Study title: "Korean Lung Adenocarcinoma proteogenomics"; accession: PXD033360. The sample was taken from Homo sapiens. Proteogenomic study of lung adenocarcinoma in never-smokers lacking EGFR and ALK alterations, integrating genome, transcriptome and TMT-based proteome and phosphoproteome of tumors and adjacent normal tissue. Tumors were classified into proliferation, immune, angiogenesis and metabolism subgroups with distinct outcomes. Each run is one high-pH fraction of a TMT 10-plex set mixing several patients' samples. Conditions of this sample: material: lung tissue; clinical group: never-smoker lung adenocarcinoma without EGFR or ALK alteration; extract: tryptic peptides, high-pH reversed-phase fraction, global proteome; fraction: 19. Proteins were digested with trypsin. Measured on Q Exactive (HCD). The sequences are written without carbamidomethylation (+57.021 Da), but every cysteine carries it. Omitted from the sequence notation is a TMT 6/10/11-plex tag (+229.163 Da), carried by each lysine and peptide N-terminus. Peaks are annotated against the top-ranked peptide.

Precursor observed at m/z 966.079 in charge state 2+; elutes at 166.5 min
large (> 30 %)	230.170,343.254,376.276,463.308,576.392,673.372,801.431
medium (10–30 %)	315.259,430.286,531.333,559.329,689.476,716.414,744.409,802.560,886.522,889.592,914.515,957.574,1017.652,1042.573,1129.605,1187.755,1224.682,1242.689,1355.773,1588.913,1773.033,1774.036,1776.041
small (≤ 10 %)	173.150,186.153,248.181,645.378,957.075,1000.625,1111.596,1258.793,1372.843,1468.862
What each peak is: 230.170: whole tag, 315.259: a1, 343.254: b1, 376.276: y1, 430.286: b2, 463.308: y2, 531.333: a3, 559.329: b3, 576.392: y3, 645.378: a4, 673.372: b4, 689.476: y4, 716.414: a5, 744.409: b5, 801.431: b6, 802.560: y5, 886.522: a7, 889.592: y6, 914.515: b7, 957.075: parent-H2O++, 957.574: parent-NH3++, 1000.625: y7-NH3, 1017.652: y7, 1042.573: b8, 1111.596: b9-H2O, 1129.605: b9, 1187.755: y9, 1224.682: b10-H2O, 1242.689: b10, 1258.793: y10, 1355.773: b11, 1372.843: y11, 1468.862: b12, 1588.913: y13
Candidate: LSENAGIQSLLLSK
Estimated confidence: firm
Alternatives: -
Modified residues: only the fixed ones
Elemental formula: C80[13C]8H153N19[15N]2O26
Theoretical neutral mass: 1930.1505 Da
Share of listed intensity explained: 93%
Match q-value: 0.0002
Protein: Ankycorbin (RAI14, Q9P0K7)
Protein's organism: Homo sapiens
Observed mass: 1930.143 Da
Order not shown by the fragments: none